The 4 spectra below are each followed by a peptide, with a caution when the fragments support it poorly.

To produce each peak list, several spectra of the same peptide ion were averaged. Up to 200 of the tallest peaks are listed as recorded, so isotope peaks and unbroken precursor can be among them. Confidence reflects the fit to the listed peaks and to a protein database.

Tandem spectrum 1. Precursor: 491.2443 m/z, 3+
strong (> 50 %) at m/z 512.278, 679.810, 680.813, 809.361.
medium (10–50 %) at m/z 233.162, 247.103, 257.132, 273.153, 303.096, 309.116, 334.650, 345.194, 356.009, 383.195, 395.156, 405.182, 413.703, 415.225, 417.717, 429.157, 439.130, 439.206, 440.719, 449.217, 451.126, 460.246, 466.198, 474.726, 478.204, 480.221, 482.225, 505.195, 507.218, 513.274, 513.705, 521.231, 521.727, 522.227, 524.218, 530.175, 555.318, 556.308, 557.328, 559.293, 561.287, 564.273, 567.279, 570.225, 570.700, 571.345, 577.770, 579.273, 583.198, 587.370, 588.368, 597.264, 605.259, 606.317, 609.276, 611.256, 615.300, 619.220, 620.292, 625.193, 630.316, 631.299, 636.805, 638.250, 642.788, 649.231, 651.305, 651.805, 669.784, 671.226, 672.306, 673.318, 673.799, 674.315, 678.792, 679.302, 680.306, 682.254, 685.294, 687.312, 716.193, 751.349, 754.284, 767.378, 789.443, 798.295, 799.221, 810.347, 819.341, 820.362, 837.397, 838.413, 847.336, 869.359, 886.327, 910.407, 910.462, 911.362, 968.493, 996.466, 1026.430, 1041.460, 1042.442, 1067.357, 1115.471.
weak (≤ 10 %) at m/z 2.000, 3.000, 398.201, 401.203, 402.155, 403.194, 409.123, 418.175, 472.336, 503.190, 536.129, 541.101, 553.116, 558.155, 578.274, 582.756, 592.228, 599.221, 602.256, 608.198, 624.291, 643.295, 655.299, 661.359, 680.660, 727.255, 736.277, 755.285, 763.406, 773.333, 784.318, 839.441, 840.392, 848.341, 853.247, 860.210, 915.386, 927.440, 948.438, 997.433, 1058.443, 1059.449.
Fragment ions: [(415.23, "y4"), (512.28, "y5"), (672.31, "y6"), (809.36, "y7"), (405.18, "y7 2+"), (910.41, "y8"), (1041.46, "y9"), (521.23, "y9 2+"), (577.77, "y10 2+"), (651.31, "y11 2+"), (679.81, "y12 2+"), (398.20, "y4-NH3"), (642.79, "y11-NH3 2+"), (429.16, "C[Carbamidomethyl]PGN internal"), (449.22, "GFIM internal"), (530.18, "MTHC[Carbamidomethyl] internal"), (513.27, "y5 M+1"), (578.27, "y10 2+ M+1"), (643.30, "y11-NH3 2+ M+1"), (651.81, "y11 2+ M+1"), (673.32, "y6 M+1"), (674.32, "y6 M+2"), (680.31, "y12 2+ M+1")]
Candidates:
1) LGFIMTHC[Carbamidomethyl]PGNPK [99%]
Molecular formula: C65H102N18O17S2; Bond coverage: 9 of 12; Order not shown by the fragments: G10-K13

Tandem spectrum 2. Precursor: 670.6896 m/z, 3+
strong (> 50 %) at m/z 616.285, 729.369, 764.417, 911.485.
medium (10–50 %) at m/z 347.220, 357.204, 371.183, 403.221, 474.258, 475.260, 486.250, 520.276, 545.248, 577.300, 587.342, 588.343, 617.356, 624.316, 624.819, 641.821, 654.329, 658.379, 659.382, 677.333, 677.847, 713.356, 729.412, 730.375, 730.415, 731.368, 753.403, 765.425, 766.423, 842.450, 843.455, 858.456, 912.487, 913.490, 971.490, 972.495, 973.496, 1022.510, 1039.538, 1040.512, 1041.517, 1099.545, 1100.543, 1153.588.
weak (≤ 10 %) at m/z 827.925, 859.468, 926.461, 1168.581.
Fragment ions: [(347.22, "y3"), (617.36, "y6"), (764.42, "y7"), (911.49, "y8"), (1039.54, "y9"), (520.28, "y9 2+"), (1168.58, "y10"), (545.25, "b5"), (616.29, "b6"), (729.37, "b7"), (842.45, "b8"), (971.49, "b9"), (486.25, "b9 2+"), (1099.55, "b10"), (1022.51, "y9-NH3"), (371.18, "LEQ internal"), (730.38, "b7 M+1"), (731.37, "b7 M+2"), (765.43, "y7 M+1"), (766.42, "y7 M+2"), (843.46, "b8 M+1"), (912.49, "y8 M+1"), (913.49, "y8 M+2"), (972.50, "b9 M+1"), (973.50, "b9 M+2"), (1100.54, "b10 M+1")]
Candidates:
1) KDDSVAILEQFFGNVLSK [99%]
Molecular formula: C91H144N22O29; Bond coverage: 9 of 17; Order not shown by the fragments: K1-V5, G13-V15, L16-K18

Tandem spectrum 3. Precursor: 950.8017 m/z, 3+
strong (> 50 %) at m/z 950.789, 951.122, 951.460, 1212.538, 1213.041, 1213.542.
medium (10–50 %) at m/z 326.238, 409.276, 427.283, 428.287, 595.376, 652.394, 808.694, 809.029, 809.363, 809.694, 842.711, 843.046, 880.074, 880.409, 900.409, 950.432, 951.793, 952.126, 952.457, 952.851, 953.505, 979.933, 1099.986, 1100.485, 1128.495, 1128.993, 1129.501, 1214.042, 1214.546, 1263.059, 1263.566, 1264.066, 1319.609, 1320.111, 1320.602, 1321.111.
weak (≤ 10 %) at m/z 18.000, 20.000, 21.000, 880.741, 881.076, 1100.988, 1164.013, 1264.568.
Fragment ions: [(1099.99, "y21 2+"), (1128.50, "y22 2+"), (1164.01, "y23 2+"), (1212.54, "y24 2+"), (1263.06, "y25 2+"), (1319.61, "y26 2+"), (880.07, "y26 3+"), (326.24, "b3"), (427.28, "b4"), (595.38, "b6"), (652.39, "b7"), (409.28, "b4-H2O"), (950.79, "precursor 3+"), (428.29, "b4 M+1"), (880.41, "y26 3+ M+1"), (880.74, "y26 3+ M+2"), (881.08, "y26 3+ M+3"), (951.12, "precursor 3+ M+1"), (951.46, "precursor 3+ M+2"), (951.79, "precursor 3+ M+3"), (1100.49, "y21 2+ M+1"), (1100.99, "y21 2+ M+2"), (1128.99, "y22 2+ M+1"), (1129.50, "y22 2+ M+2"), (1213.04, "y24 2+ M+1"), (1213.54, "y24 2+ M+2"), (1214.04, "y24 2+ M+3"), (1263.57, "y25 2+ M+1"), (1264.07, "y25 2+ M+2"), (1264.57, "y25 2+ M+3"), (1320.11, "y26 2+ M+1"), (1320.60, "y26 2+ M+2"), (1321.11, "y26 2+ M+3")]
Candidates:
1) IVITPAGPSGPSSPQSEAGESNVFHQEK [60%]

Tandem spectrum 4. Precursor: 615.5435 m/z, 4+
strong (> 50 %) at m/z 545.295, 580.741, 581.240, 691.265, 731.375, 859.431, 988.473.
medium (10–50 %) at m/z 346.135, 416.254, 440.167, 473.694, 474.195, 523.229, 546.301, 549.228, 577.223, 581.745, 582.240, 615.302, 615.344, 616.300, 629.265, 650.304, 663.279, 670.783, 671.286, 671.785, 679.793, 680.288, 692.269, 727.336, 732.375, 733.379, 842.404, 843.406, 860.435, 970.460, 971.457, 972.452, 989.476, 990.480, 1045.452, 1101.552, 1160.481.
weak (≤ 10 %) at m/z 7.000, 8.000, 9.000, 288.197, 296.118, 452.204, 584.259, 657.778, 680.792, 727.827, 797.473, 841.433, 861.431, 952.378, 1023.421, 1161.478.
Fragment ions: [(288.20, "y2"), (416.25, "y3"), (545.30, "y4"), (731.38, "y5"), (859.43, "y6"), (988.47, "y7"), (1101.55, "y8"), (440.17, "b4"), (577.22, "b5"), (691.27, "b6"), (346.14, "b6 2+"), (473.69, "b9 2+"), (1045.45, "b10"), (523.23, "b10 2+"), (1160.48, "b11"), (580.74, "b11 2+"), (629.27, "b12 2+"), (679.79, "b13 2+"), (842.40, "y6-NH3"), (970.46, "y7-H2O"), (971.46, "y7-NH3"), (670.78, "b13-H2O 2+"), (671.29, "b13-NH3 2+"), (727.34, "b14-H2O 2+"), (727.83, "b14-NH3 2+"), (549.23, "a5"), (663.28, "a6"), (474.20, "b9 2+ M+1"), (546.30, "y4 M+1"), (581.24, "b11 2+ M+1"), (581.75, "b11 2+ M+2"), (582.24, "b11 2+ M+3"), (671.79, "b13-NH3 2+ M+1"), (680.29, "b13 2+ M+1"), (680.79, "b13 2+ M+2"), (692.27, "b6 M+1"), (732.38, "y5 M+1"), (733.38, "y5 M+2"), (843.41, "y6-NH3 M+1"), (860.44, "y6 M+1"), (861.43, "y6 M+2"), (972.45, "y7-NH3 M+1"), (989.48, "y7 M+1"), (990.48, "y7 M+2"), (1161.48, "b11 M+1")]
Candidates:
1) HAC[Carbamidomethyl]AHNPTGVDPTIEQWEQIR [99%]
Molecular formula: C105H159N33O34S; Bond coverage: 14 of 20; Order not shown by the fragments: H1-A4, P7-G9, I20-R21

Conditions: The material is from Zea mays. Fragmentation used: CID.